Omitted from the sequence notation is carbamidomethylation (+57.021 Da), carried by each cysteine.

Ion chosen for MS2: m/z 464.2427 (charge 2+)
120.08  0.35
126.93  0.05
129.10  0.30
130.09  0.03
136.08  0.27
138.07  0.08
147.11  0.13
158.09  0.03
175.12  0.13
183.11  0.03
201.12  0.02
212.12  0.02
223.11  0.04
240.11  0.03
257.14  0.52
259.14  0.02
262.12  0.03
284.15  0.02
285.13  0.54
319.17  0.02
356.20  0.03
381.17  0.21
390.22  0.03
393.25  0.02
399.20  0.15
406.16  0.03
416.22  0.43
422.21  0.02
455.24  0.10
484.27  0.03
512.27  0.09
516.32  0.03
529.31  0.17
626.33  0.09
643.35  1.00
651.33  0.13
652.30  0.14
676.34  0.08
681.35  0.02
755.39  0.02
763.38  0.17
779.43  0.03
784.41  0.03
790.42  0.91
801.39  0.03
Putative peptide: HFNIPSGR
Est. probability: 99%
Could also be: n/a
Precursor error: -1.5 ppm
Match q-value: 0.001
Taxon: Stylophora pistillata
Measured neutral mass: 926.471 Da
Residues the ladder does not order: P5-G7
Labelled peaks: 643.35 [y6+], 790.42 [y7+], 285.13 [b2+], 257.14 [a2+], 416.22 [y4+], 120.08 [imm. F], 381.17 [b3-H2O+], 529.31 [y5+], 399.20 [y4-NH3+], 175.12 [y1+], 455.24 [p-H2O++], 512.27 [b4+], 626.33 [y6-NH3+], 262.12 [internal-FN], 158.09 [y1-NH3+], 484.27 [a4+]

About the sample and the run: The material is from Stylophora pistillata. The sample: material: whole body tissue; treatment: seawater pCO2 ~940 ppm; time: 62 days; medium: seawater at 28 C; method: Q Exactive HF, label-free. Proteolysis: trypsin. Note that fragmentation was by HCD.